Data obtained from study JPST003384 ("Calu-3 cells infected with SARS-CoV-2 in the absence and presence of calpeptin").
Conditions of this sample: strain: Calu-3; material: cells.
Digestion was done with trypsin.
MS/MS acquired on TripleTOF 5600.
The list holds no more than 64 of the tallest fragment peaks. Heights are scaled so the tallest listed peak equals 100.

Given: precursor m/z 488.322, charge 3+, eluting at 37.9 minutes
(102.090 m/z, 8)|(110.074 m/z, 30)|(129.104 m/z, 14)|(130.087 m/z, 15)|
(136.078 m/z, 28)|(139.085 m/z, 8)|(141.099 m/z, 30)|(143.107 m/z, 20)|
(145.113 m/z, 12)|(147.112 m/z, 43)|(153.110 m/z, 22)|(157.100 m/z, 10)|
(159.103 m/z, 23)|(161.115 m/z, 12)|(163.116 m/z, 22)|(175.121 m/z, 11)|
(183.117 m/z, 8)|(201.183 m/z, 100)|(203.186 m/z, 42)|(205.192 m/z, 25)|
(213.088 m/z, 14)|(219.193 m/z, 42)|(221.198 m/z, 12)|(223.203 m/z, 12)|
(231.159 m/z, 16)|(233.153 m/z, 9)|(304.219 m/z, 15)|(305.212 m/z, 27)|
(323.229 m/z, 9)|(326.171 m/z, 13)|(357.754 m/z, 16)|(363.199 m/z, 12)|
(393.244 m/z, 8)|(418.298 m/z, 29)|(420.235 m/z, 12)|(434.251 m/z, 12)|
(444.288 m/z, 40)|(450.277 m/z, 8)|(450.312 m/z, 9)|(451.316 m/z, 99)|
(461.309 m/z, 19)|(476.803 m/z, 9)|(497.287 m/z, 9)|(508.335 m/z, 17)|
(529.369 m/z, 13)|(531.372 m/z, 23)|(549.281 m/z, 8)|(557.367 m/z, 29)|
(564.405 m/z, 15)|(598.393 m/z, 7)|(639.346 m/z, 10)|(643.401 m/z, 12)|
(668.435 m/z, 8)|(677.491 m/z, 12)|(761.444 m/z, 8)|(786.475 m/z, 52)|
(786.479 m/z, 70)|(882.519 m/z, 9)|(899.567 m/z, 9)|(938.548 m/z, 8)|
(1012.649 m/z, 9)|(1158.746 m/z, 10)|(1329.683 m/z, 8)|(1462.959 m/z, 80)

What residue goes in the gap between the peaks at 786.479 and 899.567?
Subtraction gives 113.088, which matches the residue mass of leucine or isoleucine (L/I) (113.084).

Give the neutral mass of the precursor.
The expression (m/z − 1.00728) × 3 evaluates to 1461.944 Da.

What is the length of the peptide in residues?
A total of 7 residues.

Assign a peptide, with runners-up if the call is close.
[iTRAQ8plex]-RLPDLIK[iTRAQ8plex]
Certainty: probable, 85%

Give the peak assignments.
{"y1": 451.316, "y2": 564.405, "y3": 677.491, "b1": 461.309, "b1^2": 231.159, "b4": 786.479, "b5": 899.567, "b5^2": 450.277, "b6": 1012.649, "b2-NH3": 557.367, "b5-NH3": 882.519, "prec": 1462.959, "int LPD": 326.171, "tag ion": 305.212}

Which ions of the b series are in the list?
b1, b4, b5 and b6.